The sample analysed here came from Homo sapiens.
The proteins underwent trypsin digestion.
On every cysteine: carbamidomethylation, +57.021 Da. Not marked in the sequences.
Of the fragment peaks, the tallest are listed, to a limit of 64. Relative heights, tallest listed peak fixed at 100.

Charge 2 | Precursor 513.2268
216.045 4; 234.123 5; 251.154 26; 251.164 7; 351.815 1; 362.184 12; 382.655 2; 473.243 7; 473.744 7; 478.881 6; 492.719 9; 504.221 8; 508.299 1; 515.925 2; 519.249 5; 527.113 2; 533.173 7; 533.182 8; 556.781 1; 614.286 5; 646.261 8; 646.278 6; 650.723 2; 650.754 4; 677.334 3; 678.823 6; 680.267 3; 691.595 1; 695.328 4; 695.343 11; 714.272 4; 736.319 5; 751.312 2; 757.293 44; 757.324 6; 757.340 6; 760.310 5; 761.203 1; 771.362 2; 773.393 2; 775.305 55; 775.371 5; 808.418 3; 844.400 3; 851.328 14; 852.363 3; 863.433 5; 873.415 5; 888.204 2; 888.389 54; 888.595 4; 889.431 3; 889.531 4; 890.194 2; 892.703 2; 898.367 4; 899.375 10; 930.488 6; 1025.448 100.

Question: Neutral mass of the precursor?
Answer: 1024.439 Da [(m/z − 1.00728) × 2].

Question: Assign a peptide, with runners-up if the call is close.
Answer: HLELY[Phospho]DR
Certainty: 0.99

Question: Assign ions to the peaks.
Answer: b2 251.15 | b3-H2O 362.18 | p-H2O++ 504.22 | y3 533.17 | y4 646.26 | b5 736.32 | y5-H2O 757.29 | y5 775.31 | b6 851.33 | y6 888.39 | p 1025.45